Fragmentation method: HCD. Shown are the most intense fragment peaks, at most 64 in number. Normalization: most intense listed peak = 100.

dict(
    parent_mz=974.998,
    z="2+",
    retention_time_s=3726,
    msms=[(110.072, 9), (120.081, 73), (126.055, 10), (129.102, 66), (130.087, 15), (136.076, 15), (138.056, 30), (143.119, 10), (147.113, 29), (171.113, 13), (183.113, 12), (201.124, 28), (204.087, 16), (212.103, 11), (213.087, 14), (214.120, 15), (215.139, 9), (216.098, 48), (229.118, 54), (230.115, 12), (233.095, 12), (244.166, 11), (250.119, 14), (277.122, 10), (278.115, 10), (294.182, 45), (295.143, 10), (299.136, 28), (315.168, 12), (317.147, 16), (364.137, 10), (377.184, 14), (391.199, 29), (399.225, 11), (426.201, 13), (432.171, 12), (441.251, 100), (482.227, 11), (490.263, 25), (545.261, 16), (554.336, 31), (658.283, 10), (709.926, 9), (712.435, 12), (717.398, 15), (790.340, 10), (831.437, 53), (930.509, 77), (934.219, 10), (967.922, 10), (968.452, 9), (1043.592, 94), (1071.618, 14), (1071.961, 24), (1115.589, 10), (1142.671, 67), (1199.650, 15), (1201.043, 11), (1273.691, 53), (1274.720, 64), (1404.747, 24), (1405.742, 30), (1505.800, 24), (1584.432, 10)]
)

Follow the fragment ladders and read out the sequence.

At charge 2+, a precursor m/z of 974.998 gives a neutral mass of 1947.981 Da.

y series, read from the C-terminus, starting from water plus a proton (19.018):
y1 147.113: +128.095 = K
y2 294.182: +147.069 = F
y3 441.251: +147.069 = F
y4 554.336: +113.085 = L/I
y5 717.398: +163.062 = Y
y6 831.437: +114.039 = N
y7 930.509: +99.072 = V
y8 1043.592: +113.083 = L/I
y9 1142.671: +99.079 = V
y11 1404.747: +262.076 = tentatively D + F, or D + M(+15.99), or M + M, order unknown
y12 1505.800: +101.053 = T
The last y ion falls 443.19 short of MH+, which corresponds to a gap (residues unknown)

b series, N-terminal end first, starting from the mass of a proton (1.007):
b2 229.118: +228.111 = tentatively D + L/I, or E + V, or M + P, order unknown
b(n) 545.261: +316.143 = tentatively C(+57.02) + R, order unknown

Between the cleavages of b 229.118 and y 1505.800, by the precursor mass: 215.08 = tentatively N + T, or Q + S, order unknown

What the steps support is <228.111><215.08>T<262.076>VLVNYLFFK; they leave the rest open. L is written for L/I.

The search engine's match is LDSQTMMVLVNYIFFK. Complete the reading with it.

LD weighs 228.111, for the gap of 228.111.
SQ weighs 215.091, for the gap of 215.08.
MM weighs 262.081, for the gap of 262.076.
Total: 1947.984 Da calculated, 1947.981 Da from the precursor.

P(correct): 0.99
Peak annotations:
147.113  y1
294.182  y2
441.251  y3
554.336  y4
717.398  y5
831.437  y6
930.509  y7
1043.592  y8
1142.671  y9
1273.691  y10
1404.747  y11
1505.800  y12
229.118  b2
545.261  b5
129.102  y1-H2O
130.087  y1-NH3
426.201  b4-H2O
658.283  b6-H2O
201.124  a2
212.103  internal QT-H2O
214.120  internal VN
216.098  internal SQ
230.115  internal QT
233.095  internal TM
250.119  internal NY-CO
278.115  internal NY
295.143  internal FF
299.136  internal SQT-H2O
317.147  internal SQT
364.137  internal TMM
377.184  internal VNY
391.199  internal NYI
432.171  internal DSQT
120.081  immonium F
136.076  immonium Y
1405.742  y11 isotope